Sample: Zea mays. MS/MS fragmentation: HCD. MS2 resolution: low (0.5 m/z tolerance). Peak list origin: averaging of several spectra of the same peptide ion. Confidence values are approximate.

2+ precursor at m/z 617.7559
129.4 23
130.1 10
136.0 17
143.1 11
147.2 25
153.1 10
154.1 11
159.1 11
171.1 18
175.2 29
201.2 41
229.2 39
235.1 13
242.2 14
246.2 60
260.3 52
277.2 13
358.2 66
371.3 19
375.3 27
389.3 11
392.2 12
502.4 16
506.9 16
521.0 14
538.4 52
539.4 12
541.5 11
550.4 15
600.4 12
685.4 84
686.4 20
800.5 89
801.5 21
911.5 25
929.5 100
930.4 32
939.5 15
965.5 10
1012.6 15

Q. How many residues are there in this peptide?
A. Number of residues: 10.

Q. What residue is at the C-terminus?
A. That is arginine (R).

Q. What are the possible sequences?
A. ASM[Oxidation]EDFYEAR
Confidence in the match: secure
Alternatives: -

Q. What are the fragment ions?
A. 175.2 is y1 | 246.2 is y2 | 375.3 is y3 | 538.4 is y4 | 685.4 is y5 | 800.5 is y6 | 929.5 is y7 | 159.1 is b2 | 358.2 is y3-NH3 | 911.5 is y7-H2O | 539.4 is y4 M+1 | 686.4 is y5 M+1 | 801.5 is y6 M+1 | 930.4 is y7 M+1

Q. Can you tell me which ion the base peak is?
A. You are looking at y7 at m/z 929.5, which corresponds to the last 7 residues (EDFYEAR), charge 1+.

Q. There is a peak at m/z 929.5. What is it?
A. The peak at m/z 929.5 belongs to y7, i.e. the last 7 residues (EDFYEAR), charge 1+.

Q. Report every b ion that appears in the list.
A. b2.

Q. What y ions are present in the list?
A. y1, y2, y3, y4, y5, y6 and y7.